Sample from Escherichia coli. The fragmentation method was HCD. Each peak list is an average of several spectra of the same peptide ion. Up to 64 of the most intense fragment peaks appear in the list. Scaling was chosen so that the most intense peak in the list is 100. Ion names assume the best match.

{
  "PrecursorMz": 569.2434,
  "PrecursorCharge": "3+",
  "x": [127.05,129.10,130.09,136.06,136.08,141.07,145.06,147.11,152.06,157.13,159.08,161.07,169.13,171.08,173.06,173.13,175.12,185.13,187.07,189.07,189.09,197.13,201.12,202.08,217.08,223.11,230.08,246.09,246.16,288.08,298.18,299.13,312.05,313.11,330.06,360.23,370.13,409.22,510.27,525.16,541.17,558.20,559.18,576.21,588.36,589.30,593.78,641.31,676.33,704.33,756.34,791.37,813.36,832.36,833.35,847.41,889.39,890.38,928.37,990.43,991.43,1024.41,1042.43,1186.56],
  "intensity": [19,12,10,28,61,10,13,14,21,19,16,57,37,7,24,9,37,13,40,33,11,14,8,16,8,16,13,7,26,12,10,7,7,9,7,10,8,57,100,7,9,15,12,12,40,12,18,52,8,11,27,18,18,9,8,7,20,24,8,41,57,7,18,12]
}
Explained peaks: 147.11: y1 +K, 360.23: y3 +NV, 833.35: y8, 189.07: b2 +GM, 246.09: b3 +G, 576.21: b6 +ESN, 129.10: y1-H2O, 130.09: y1-NH3, 558.20: b6-H2O, 559.18: b6-NH3, 161.07: a2
Likeliest peptide: GMGESNPVTGNTC[-17.0265]DNVK [90%]
PTMs: ammonia loss on C13; Elemental formula: C67H108N20O28S2; Monoisotopic mass: 1704.7083 Da; Matched intensity: 15%; Source protein: Outer membrane protein A (ompA, P0A910)